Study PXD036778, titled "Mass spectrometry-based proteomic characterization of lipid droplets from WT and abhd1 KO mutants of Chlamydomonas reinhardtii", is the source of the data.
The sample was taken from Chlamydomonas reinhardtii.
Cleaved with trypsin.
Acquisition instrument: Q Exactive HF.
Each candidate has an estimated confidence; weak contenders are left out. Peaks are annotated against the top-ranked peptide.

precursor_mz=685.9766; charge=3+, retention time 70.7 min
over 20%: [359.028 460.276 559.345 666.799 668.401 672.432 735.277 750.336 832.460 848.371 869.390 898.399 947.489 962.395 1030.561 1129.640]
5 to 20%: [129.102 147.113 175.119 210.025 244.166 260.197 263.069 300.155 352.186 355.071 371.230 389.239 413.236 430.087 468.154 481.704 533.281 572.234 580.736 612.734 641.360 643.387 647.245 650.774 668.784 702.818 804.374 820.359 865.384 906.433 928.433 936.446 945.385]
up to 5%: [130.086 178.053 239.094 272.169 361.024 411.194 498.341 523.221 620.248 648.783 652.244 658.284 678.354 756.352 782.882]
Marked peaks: 147.11 = y1+, 260.20 = y2+, 389.24 = y3+, 460.28 = y4+, 559.35 = y5+, 672.43 = y6+, 832.46 = y7+, 947.49 = y8+, 263.07 = b2+, 620.25 = b5+, 735.28 = b6+, 962.40 = b8+, 481.70 = b8++, 612.73 = b10++, 129.10 = y1-H2O+, 130.09 = y1-NH3+, 371.23 = y3-H2O+, 898.40 = b8-CH4SO+, 300.16 = VAE internal, 413.24 = IVAE internal
Possible sequences:
  M[Oxidation]DNSRDLNM[Oxidation]DC[Carbamidomethyl]IVAEIK (99%)
Modifications: oxidation on M1, oxidation on M9 and carbamidomethylation on C11
Molecular formula: C81H138N24O32S3
Monoisotopic mass: 2054.9071 Da
Measured neutral mass: 2054.908 Da
Order not shown by the fragments: M1-D2, N3-R5, L7-N8